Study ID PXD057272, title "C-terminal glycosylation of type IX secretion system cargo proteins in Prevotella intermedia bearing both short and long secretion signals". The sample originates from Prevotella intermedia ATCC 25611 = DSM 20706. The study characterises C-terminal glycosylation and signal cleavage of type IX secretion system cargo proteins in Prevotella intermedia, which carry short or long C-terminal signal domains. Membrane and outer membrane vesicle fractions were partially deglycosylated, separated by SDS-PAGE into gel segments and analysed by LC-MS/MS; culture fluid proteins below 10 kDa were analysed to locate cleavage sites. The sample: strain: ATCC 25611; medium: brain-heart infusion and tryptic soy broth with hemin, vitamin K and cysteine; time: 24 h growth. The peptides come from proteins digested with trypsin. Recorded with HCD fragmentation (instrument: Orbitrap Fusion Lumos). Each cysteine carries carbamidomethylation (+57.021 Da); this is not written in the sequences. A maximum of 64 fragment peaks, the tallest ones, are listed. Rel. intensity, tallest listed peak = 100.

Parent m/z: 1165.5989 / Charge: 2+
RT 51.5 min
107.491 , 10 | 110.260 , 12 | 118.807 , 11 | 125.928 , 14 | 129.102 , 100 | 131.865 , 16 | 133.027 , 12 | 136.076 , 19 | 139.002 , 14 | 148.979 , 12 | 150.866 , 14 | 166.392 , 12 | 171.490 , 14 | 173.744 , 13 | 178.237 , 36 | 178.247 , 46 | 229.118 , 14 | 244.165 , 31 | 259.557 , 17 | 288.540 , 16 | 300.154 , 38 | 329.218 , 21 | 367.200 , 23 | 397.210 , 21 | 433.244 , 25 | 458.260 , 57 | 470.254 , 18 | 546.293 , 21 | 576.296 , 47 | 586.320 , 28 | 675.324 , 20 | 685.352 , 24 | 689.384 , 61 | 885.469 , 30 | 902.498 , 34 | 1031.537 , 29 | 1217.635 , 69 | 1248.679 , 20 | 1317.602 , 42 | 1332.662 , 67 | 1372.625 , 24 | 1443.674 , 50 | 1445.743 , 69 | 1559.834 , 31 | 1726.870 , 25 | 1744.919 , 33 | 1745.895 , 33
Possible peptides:
- SLKEQGEIIDSVENVLNDSIK, 0.90
PTMs: none
Elemental formula: C99H168N26O38
Precursor error: -7.7 ppm
Cleavages seen: 10 of 20
Measured neutral mass: 2329.183 Da
Order not shown by the fragments: S1-K3, G6-I8, S11-V12, N14-V15, N17-K21
Fragment matches:
129.102  y1-H2O
229.118  int(ID)
300.154  int(GEI)
329.218  b3
458.260  b4
576.296  y5
586.320  b5
689.384  y6
885.469  b8
902.498  y8
1031.537  y9
1217.635  y11
1332.662  y12
1445.743  y13
1726.870  y16-H2O
1744.919  y16